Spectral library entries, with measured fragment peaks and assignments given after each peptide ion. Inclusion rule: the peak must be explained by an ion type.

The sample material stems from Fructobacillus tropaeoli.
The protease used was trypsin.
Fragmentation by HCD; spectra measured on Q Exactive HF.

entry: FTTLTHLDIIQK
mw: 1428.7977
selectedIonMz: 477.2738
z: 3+
mz,norm. int.,label
74.061,4.8,y1^2
84.045,6.8,immonium Q-NH3
84.081,9.1,immonium K-NH3
86.097,44.2,immonium L/I
101.071,8.7,immonium Q
110.071,8.4,immonium H
120.081,100.0,immonium F
129.102,12.4,y1-H2O
130.086,9.1,y1-NH3
147.113,11.2,y1
175.107,1.7,int TT-CO
185.092,2.0,int TT-H2O
187.144,11.4,int TL-CO
203.103,1.6,int TT
211.119,1.1,int TH-CO
215.139,3.7,int TL
221.128,17.8,a2
229.118,1.2,int LD
231.113,2.9,b2-H2O
239.113,2.5,int TH
242.150,1.7,int IQ
249.123,4.7,b2
251.151,1.6,int HL
257.160,5.2,y2-H2O
258.145,8.3,y2-NH3
275.171,4.6,y2
342.202,1.5,int LDI
352.199,1.2,int LTH
366.178,1.4,int HLD
388.254,2.3,y3
433.760,2.0,y7^2
453.243,1.2,int TLTH
467.226,1.9,int THLD
479.261,1.6,int HLDI
501.340,2.4,y4
616.365,2.5,y5
729.454,1.9,y6
Match confidence: confident